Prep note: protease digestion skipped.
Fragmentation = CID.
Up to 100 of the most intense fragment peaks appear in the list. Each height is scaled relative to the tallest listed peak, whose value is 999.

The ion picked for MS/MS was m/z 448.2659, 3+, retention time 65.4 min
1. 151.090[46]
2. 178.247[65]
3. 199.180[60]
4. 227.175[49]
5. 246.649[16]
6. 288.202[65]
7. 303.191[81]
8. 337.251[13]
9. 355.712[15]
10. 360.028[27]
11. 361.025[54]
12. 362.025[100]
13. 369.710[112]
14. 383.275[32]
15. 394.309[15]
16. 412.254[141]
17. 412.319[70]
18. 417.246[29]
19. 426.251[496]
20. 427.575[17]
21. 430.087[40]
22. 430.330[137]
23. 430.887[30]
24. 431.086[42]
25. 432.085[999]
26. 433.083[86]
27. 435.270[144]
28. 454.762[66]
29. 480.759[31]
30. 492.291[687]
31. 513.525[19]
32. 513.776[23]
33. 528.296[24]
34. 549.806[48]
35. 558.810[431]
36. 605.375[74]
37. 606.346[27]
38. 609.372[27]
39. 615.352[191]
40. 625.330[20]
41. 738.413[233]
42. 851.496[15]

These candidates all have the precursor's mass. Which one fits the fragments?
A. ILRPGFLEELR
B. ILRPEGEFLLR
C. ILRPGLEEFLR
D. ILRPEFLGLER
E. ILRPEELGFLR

(E)
Matched fragment ions of the b and y series: 8 for A, 8 for B, 9 for C, 8 for D and 18 for E.

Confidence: confident, 99%
Marked peaks: {"288.20": "y2", "435.27": "y3", "492.29": "y4", "246.65": "y4^2+", "605.38": "y5", "303.19": "y5^2+", "480.76": "y8^2+", "558.81": "y9^2+", "615.35": "y10^2+", "227.18": "b2", "383.28": "b3", "609.37": "b5", "738.41": "b6", "369.71": "b6^2+", "851.50": "b7", "426.25": "b7^2+", "454.76": "b8^2+", "528.30": "b9^2+", "549.81": "y9-H2O^2+", "606.35": "y10-H2O^2+", "417.25": "b7-H2O^2+", "199.18": "a2"}